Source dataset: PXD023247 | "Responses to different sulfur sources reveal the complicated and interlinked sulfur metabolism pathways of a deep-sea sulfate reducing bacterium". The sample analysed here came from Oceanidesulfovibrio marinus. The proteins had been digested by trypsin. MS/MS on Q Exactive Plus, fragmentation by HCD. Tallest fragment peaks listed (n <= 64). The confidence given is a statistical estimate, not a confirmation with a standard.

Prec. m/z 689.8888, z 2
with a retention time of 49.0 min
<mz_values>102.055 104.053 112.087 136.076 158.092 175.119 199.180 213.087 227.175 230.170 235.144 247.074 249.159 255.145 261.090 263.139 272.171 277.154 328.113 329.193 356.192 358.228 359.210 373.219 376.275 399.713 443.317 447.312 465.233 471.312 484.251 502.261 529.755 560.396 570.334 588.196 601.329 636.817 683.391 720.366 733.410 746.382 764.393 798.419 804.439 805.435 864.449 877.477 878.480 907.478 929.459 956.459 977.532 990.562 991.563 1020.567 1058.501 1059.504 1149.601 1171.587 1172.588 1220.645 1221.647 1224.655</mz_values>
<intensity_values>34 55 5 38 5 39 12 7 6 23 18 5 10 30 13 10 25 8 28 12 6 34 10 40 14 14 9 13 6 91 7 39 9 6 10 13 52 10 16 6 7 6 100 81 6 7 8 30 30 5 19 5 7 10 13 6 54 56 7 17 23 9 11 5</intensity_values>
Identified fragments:
175.12,y(1)+
907.48,y(7)+
1020.57,y(8)+
359.21,b(1)+
733.41,b(4)+
864.45,b(5)+
977.53,b(6)+
158.09,y(1)-NH3+
102.06,immonium E
104.05,immonium M
112.09,immonium R-NH3
230.17,cleaved tag
Best candidate: (+229.16)-EIFNMLVQR - fairly high
Modified residues: a TMT 6/10/11-plex tag on the N-terminus
Precursor mass error: -0.8 ppm
Bonds covered: 6 of 8
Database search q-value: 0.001
From protein: Polysaccharide biosynthesis tyrosine autokinase (E8L03_20185, A0ABX6NK86)
Position in protein: 407-415
Taxon: Oceanidesulfovibrio marinus
Precursor neutral mass: 1377.763 Da
Residues whose order the peaks leave open: F3-N4, V7-Q8